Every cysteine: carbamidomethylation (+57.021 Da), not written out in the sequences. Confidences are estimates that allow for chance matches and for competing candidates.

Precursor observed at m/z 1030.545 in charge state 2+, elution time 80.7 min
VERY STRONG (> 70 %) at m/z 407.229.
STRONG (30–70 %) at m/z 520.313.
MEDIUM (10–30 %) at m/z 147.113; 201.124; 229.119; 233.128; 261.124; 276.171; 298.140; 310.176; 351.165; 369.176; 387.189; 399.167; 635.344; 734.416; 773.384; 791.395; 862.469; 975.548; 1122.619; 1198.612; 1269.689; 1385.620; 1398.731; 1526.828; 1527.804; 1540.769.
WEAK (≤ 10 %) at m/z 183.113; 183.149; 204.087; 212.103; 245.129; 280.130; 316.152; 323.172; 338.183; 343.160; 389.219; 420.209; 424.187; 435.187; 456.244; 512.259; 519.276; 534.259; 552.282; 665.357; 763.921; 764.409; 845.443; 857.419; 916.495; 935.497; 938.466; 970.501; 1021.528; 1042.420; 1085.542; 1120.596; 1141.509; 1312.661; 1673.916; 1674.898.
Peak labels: 147.113 y1, 310.176 y2, 407.229 y3, 520.313 y4, 635.344 y5, 734.416 y6, 862.469 y7, 975.548 y8, 1122.619 y9, 1269.689 y10, 1398.731 y11, 1526.828 y12, 763.921 y12^2, 1673.916 y13, 916.495 y15^2, 229.119 b2, 316.152 b3, 387.189 b4, 534.259 b5, 791.395 b7, 938.466 b8, 1085.542 b9, 1198.612 b10, 1540.769 b13, 389.219 y3-H2O, 845.443 y7-NH3, 298.140 b3-H2O, 369.176 b4-H2O, 773.384 b7-H2O, 201.124 a2, 1021.528 prec-H2O^2, 233.128 int. PY-CO, 261.124 int. PY, 276.171 int. FK, 343.160 int. QVD, 424.187 int. EFF, 456.244 int. IQVD, 552.282 int. FKEF
First choice: EVSAFKEFFIQVDLPYK
Assignment confidence: 0.99
Not ruled out: n/a
Mods: none; Molecular formula: C100H146N20O27; Theoretical neutral mass: 2059.0666 Da; Matched intensity: 75%; Bond coverage: 15 of 16

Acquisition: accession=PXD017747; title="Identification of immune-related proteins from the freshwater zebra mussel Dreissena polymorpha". Sample species: Dreissena polymorpha. Enzyme: trypsin. For these measurements the instrument was Q Exactive HF.